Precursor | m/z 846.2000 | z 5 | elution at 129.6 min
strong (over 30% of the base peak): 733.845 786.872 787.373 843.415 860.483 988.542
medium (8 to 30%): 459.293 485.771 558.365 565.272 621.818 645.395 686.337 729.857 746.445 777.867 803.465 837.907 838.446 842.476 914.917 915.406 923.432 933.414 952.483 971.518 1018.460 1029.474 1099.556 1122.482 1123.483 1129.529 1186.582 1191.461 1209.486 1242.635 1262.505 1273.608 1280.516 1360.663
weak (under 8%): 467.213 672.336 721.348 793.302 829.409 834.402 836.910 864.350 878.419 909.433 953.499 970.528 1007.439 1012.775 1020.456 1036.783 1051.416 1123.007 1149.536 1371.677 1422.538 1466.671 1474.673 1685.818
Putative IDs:
1. ATEQHHTQPVLESNLC[Carbamidomethyl]PDWPSHSEDASALQGGTSVAQIK at M+1 - 0.90
PTMs: carbamidomethylation on C16
Monoisotopic mass: 4224.9771 Da
Cleavages seen: 16 of 38
Organism: Homo sapiens
Measured neutral mass: 4225.964 Da (M+1 peak)
Residues the ladder does not order: A1-Q8, P9-V10, P17-D18, W19-L29, A36-K39
Interpreted peaks:
m/z 459.293: y4
m/z 558.365: y5
m/z 645.395: y6
m/z 746.445: y7
m/z 803.465: y8
m/z 860.483: y9
m/z 988.542: y10
m/z 933.414: b8
m/z 467.213: b8^2+
m/z 1129.529: b10
m/z 565.272: b10^2+
m/z 1242.635: b11
m/z 621.818: b11^2+
m/z 1371.677: b12
m/z 686.337: b12^2+
m/z 729.857: b13^2+
m/z 786.872: b14^2+
m/z 1685.818: b15
m/z 843.415: b15^2+
m/z 923.432: b16^2+
m/z 1029.474: b18^2+
m/z 842.476: y9-H2O
m/z 970.528: y10-H2O
m/z 971.518: y10-NH3
m/z 485.771: y10-H2O^2+
m/z 915.406: b8-H2O
m/z 721.348: b13-NH3^2+
m/z 777.867: b14-H2O^2+
m/z 834.402: b15-H2O^2+
m/z 914.917: b16-NH3^2+
m/z 1020.456: b18-H2O^2+
m/z 787.373: b14^2+ iso1

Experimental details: The sample was sourced from Homo sapiens. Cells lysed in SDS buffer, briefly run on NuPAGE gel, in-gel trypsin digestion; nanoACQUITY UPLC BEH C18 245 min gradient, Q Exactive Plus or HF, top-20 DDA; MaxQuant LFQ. Conditions of this sample: strain: OVISE; material: cultured cells; genotype: ARID1A mutant with tet-inducible wild-type ARID1A; treatment: vehicle (DMSO); time: 96 h; medium: RPMI 1640 with 10% fetal calf serum. The proteins were cleaved with trypsin. Precursor fragmentation: HCD.